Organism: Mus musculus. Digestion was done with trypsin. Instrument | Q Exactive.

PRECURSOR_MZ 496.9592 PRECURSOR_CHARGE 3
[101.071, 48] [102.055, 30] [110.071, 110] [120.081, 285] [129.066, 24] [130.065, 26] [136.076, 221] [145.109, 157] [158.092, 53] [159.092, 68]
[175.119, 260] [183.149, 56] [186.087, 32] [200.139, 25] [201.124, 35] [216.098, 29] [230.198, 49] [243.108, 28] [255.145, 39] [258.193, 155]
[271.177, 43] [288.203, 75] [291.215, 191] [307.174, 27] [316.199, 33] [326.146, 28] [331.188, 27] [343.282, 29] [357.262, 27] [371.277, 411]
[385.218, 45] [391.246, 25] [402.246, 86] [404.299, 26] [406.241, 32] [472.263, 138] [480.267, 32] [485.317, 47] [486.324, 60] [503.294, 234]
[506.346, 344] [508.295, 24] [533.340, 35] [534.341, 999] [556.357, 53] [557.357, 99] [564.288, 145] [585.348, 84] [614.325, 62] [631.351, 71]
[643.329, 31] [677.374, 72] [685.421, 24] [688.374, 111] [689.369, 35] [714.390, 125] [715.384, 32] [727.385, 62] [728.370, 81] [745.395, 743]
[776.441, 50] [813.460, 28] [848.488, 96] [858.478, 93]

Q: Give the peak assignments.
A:
- 175.119: y1+
- 288.203: y2+
- 402.246: y3+
- 503.294: y4+
- 631.351: y5+
- 688.374: y6+
- 745.395: y7+
- 858.478: y8+
- 258.193: b1+
- 371.277: b2+
- 534.341: b3+
- 158.092: y1-NH3+
- 271.177: y2-NH3+
- 385.218: y3-NH3+
- 614.325: y5-NH3+
- 307.174: y5-H2O++
- 727.385: y7-H2O+
- 728.370: y7-NH3+
- 230.198: a1+
- 343.282: a2+
- 506.346: a3+
- 186.087: int GQ
- 216.098: int TN
- 243.108: int GGQ
- 101.071: Imm-Q
- 136.076: Imm-Y
- 145.109: cleaved tag

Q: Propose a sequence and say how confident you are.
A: [iTRAQ4plex]-LLYPLGGQTNLR
Conf.: 0.99

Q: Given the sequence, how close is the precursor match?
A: That is an error of -1.6 ppm, since the calculated m/z is 496.9600.

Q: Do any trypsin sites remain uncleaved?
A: Missed sites: 0.

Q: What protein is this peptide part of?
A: Nucleoporin NUP188 (Nup188, Q6ZQH8), residues 501 to 512.

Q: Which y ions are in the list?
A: y1, y2, y3, y4, y5, y6, y7 and y8.